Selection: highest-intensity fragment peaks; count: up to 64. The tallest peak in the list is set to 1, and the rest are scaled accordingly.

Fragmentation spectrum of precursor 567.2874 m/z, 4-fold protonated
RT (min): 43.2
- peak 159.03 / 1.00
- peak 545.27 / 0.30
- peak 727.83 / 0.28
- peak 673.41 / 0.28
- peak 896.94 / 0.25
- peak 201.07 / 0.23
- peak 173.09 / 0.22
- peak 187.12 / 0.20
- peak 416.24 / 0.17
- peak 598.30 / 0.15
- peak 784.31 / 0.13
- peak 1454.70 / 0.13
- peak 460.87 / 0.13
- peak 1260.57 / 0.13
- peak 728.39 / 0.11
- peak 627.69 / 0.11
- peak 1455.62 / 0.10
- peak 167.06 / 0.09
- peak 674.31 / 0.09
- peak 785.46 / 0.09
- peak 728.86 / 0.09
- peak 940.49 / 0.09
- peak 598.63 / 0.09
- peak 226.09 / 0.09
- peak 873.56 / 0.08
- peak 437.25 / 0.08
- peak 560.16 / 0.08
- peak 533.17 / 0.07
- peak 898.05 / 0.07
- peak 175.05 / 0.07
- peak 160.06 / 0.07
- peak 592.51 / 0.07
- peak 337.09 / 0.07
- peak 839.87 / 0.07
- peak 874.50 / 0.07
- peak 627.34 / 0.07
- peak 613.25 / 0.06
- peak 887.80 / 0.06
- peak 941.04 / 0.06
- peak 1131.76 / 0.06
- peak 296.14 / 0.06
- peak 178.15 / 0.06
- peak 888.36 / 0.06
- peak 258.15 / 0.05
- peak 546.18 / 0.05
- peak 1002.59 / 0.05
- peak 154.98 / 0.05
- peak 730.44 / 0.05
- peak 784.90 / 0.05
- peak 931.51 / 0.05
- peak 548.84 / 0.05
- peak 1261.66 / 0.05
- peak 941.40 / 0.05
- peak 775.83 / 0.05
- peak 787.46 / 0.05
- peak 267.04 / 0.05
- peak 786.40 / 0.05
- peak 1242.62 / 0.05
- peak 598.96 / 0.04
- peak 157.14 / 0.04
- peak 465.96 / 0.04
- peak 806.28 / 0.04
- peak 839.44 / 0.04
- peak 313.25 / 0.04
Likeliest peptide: SVAESPQLH[Carbamidomethyl]EEESLKEQLR [toss-up] / SVAESPQLHE[Carbamidomethyl]EESLKEQLR [long shot] / SVAESPQLHEE[Carbamidomethyl]ESLKEQLR [long shot]
Positional isomers that this scan does not fully resolve.
Peak assignments under the best match: 157.14 [y1-H2O], 159.03 [a2], 175.05 [y1], 187.12 [b2], 258.15 [b3], 337.09 [y5(2+)], 416.24 [y3], 437.25 [y7(2+)], 545.27 [y4], 546.18 [y4 isotope], 598.30 [y14(3+)], 627.69 [y15(3+)], 673.41 [y5], 674.31 [y5 isotope], 727.83 [y11(2+)], 784.90 [y12(2+)], 839.44 [y13-H2O(2+)], 873.56 [y7], 896.94 [y14(2+)], 931.51 [y15-H2O(2+)], 940.49 [y15(2+)], 1002.59 [y8], 1242.62 [y10-H2O], 1260.57 [y10], 1261.66 [y10 isotope], 1454.70 [y11], 1455.62 [y11 isotope]

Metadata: Cleavage enzyme: trypsin. Precursor fragmentation: HCD. Fragments were measured at unit resolution, so match them within 0.5 m/z.